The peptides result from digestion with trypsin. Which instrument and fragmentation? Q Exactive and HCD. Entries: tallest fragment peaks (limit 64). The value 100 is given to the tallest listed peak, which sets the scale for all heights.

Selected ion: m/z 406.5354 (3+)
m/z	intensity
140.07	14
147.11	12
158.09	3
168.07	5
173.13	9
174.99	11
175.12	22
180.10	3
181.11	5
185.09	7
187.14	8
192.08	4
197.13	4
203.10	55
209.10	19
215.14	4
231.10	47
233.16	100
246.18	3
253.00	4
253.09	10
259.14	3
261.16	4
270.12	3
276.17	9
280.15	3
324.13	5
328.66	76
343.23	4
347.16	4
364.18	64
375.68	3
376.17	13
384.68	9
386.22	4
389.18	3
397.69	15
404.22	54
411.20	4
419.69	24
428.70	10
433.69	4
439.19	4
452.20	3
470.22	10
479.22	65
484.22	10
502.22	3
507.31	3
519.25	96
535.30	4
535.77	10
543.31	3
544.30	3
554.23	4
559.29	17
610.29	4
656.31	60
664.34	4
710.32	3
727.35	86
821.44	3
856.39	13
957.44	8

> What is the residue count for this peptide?
Number of residues: 10.

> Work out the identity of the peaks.
175.12 is y1 +R; 276.17 is y2 +T; 404.22 is y3 +Q; 519.25 is y4 +D; 656.31 is y5 +H; 328.66 is y5^2; 727.35 is y6 +A; 364.18 is y6^2; 856.39 is y7 +E; 428.70 is y7^2; 957.44 is y8 +T; 479.22 is y8^2; 535.77 is y9^2 +I; 261.16 is b2 +FI; 158.09 is y1-NH3; 259.14 is y2-NH3; 386.22 is y3-H2O; 502.22 is y4-NH3; 710.32 is y6-NH3; 419.69 is y7-H2O^2; 470.22 is y8-H2O^2; 233.16 is a2; 181.11 is internal-AH-CO; 187.14 is internal-IT-CO; 197.13 is internal-IT-H2O; 203.10 is internal-TE-CO; 209.10 is internal-AH; 215.14 is internal-IT; 231.10 is internal-TE; 253.09 is internal-HD; 324.13 is internal-AHD; 439.19 is internal-TEAH

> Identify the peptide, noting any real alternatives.
1) FITEAHDQTR, probability 0.99

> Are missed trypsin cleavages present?
No missed cleavages.

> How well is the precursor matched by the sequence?
The mass error is +0.6 ppm, as the calculated m/z is 406.5352.

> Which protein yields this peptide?
Isoleucine--tRNA ligase (ileS, R9T7E6, Methanomassiliicoccus intestinalis), residues 555 to 564 (shared; other genes: 1).